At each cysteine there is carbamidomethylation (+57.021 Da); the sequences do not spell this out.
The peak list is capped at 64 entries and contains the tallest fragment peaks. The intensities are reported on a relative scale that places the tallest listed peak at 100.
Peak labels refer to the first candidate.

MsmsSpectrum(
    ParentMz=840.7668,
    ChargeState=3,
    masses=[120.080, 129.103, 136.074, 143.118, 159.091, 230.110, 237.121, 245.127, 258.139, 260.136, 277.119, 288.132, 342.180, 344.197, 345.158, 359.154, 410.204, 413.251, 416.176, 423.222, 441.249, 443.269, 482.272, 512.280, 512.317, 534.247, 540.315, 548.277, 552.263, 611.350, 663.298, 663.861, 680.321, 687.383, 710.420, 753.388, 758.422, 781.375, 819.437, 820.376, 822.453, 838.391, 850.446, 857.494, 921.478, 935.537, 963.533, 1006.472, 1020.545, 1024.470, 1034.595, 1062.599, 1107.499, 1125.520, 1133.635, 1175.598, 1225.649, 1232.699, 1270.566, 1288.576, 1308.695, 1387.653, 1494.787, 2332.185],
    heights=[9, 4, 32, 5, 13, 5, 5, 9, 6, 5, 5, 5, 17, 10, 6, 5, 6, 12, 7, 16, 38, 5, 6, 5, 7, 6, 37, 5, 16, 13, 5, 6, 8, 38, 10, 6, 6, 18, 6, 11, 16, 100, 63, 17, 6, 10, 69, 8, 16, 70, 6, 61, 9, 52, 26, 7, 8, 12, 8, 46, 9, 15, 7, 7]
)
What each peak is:
Imm-F 120.08
y_1-H2O 129.10
Imm-Y 136.07
a_2 143.12
Imm-W 159.09
internal PF 245.13
internal TW-CO 260.14
internal EF 277.12
internal TW 288.13
internal PPF 342.18
internal PFV 344.20
internal TQE 359.15
internal VFY 410.20
internal GTQE 416.18
y_3 423.22
internal PPFV 441.25
b_5 512.28
y_4-H2O 534.25
internal PPFVV 540.32
y_4 552.26
b_6 611.35
y_5-NH3 663.30
y_5 680.32
internal PPFVVF 687.38
b_7 710.42
y_6 781.38
y_7-H2O 820.38
y_7 838.39
b_8 857.49
y_8-H2O 1006.47
b_9 1020.55
y_8 1024.47
y_9-H2O 1107.50
y_9 1125.52
b_10 1133.64
y_19++ 1175.60
b_11 1232.70
y_10-H2O 1270.57
y_10 1288.58
y_11 1387.65
y_19-H2O 2332.19
Ranking:
1. VAPPFVVFYLVYTWGTQEFEK (99%)
Formula: C126H174N24O31 | Explained intensity: 69% | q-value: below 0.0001 | Organism: Sus scrofa | Neutral mass: 2519.279 Da

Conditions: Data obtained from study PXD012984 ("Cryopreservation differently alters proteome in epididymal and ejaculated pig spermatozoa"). The sample derives from Sus scrofa domesticus. Conditions of this sample: material: spermatozoa. The proteins underwent trypsin digestion. The experiment used TripleTOF 5600 as its mass spectrometer.